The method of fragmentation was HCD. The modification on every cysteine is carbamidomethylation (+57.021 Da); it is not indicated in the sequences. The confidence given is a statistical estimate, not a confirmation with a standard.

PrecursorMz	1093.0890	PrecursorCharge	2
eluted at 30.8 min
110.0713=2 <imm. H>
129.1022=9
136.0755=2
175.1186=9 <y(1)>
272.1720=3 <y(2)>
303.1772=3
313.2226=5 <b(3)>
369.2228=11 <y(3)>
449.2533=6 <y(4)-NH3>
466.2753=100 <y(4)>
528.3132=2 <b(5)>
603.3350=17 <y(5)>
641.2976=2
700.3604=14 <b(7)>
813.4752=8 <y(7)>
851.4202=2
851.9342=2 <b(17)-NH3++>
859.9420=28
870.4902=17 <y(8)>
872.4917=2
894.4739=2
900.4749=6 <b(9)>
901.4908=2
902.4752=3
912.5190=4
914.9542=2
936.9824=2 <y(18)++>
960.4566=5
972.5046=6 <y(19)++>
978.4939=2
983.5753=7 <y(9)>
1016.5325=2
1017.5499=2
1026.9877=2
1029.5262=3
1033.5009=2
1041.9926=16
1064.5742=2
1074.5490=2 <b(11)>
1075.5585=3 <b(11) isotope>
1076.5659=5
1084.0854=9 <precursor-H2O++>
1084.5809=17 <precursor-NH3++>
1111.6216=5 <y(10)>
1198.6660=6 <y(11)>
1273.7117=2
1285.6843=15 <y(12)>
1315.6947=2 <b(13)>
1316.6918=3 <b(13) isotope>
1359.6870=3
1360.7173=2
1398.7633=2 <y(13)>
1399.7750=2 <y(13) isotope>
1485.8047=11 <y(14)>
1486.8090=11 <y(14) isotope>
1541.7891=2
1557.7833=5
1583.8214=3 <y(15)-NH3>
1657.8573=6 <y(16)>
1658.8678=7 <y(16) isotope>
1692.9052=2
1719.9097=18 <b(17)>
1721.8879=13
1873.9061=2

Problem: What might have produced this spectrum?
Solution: KLASQGDSISSQLGPIHPPPR
Estimated confidence: confident

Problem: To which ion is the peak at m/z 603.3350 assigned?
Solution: The peak at m/z 603.3350 belongs to y(5), i.e. the last 5 residues (HPPPR), charge 1+.